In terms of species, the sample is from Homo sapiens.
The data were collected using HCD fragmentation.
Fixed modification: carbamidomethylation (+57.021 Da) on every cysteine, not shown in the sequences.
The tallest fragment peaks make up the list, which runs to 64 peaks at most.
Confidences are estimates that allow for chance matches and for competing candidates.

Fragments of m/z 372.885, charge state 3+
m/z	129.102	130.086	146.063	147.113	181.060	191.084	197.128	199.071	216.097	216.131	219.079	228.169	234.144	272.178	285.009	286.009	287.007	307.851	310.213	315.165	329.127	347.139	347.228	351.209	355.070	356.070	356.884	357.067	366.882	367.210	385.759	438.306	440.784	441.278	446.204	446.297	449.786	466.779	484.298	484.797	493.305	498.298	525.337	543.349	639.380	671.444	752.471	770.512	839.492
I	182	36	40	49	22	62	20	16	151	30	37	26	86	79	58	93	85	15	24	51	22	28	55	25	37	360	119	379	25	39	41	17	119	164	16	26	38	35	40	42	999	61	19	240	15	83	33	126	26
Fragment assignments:
y_1-H2O 129.102
y_1-NH3 130.086
y_1 147.113
a_2 191.084
internal PV 197.128
internal SQ 216.097
y_2-H2O 216.131
b_2 219.079
internal VK 228.169
y_2 234.144
y_5^2+ 272.178
internal PVL 310.213
internal SQV 315.165
b_3-H2O 329.127
b_3 347.139
y_3 347.228
parent-H2O^3+ 366.882
parent-NH3^3+ 367.210
y_7^2+ 385.759
internal KPVL 438.306
y_8-H2O^2+ 440.784
y_8-NH3^2+ 441.278
b_4 446.204
y_4 446.297
y_8^2+ 449.786
y_9-H2O^2+ 484.298
y_9-H2O^2+ 13C 484.797
y_9^2+ 493.305
y_5-H2O 525.337
y_5 543.349
y_6 671.444
y_7 770.512
Top hit: MSQVKPVLSK [confident]
Protein match: C-Jun-amino-terminal kinase-interacting protein 3 (MAPK8IP3, Q9UPT6) | Taxon: Homo sapiens